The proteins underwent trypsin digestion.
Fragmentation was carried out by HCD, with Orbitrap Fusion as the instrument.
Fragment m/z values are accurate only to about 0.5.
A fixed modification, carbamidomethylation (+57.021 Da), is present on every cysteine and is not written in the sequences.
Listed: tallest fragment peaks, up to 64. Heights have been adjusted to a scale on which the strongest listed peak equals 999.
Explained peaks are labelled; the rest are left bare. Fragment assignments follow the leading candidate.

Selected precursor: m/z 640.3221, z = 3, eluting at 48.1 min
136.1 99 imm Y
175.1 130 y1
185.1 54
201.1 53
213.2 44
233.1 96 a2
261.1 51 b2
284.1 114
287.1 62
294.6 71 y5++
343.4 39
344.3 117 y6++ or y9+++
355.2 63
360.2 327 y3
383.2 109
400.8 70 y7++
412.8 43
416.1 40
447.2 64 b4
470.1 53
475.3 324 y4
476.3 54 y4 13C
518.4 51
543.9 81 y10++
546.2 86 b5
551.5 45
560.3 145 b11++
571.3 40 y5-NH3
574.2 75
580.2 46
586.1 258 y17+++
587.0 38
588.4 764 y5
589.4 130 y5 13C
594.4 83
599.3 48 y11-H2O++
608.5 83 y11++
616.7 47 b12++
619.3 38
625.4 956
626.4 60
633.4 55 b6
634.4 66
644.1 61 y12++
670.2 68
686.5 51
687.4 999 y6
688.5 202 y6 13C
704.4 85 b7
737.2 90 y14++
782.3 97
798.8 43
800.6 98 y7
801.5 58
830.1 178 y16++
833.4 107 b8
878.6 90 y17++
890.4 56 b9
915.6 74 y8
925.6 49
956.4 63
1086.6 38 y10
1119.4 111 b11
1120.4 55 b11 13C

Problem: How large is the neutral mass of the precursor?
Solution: 1917.944 Da, obtained as 3 × (m/z − 1.00728).

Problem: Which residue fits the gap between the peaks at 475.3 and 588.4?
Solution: The observed gap, 113.1, agrees with the residue mass of leucine or isoleucine (L/I), 113.1.

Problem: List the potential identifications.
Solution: {"YPGEVSAEGNDIVIDGKR": 0.99}

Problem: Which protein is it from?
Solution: Glyceraldehyde-3-phosphate dehydrogenase (gapA, A0A147J2A9, Sphingomonas sanguinis), residues 56 to 73.

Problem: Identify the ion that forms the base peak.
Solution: m/z 687.4 corresponds to y6, i.e. the last 6 residues (VIDGKR), charge 1+.